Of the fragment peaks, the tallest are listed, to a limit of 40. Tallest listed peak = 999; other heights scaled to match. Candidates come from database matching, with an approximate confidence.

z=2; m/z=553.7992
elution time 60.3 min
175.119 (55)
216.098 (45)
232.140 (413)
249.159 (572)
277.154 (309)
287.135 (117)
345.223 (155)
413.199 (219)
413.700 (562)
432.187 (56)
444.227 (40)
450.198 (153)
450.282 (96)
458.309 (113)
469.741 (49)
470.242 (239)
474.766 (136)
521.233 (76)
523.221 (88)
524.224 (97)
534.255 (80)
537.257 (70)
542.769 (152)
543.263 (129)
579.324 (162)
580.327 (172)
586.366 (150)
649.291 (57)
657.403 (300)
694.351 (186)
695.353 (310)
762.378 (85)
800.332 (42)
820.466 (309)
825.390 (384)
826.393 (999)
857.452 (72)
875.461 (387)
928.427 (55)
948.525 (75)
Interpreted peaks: y1 175.119 | b3 216.098 | y2 232.140 | b4 287.135 | y3 345.223 | b5-H2O 432.187 | b5 450.198 | y4 458.309 | y9²⁺ 474.766 | b6 521.233 | y5 586.366 | b7 649.291 | y6 657.403 | b8 762.378 | y7 820.466 | b9-H2O 857.452 | b9 875.461 | y9 948.525
Top candidate: SAGAYAQILGR [high, 99%]
Modifications: none
Molecular formula: C48H79N15O15
Calculated mass: 1105.5880 Da
Mass error: -3.8 ppm
Bond coverage: 9 of 10
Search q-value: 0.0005
Precursor neutral mass: 1105.584 Da
Residues the ladder does not order: S1-A2

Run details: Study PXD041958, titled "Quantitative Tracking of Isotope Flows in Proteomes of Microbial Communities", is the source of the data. Proteolytic enzyme: trypsin. The mass spectrometer used was LTQ Orbitrap Velos, with CID as the fragmentation method.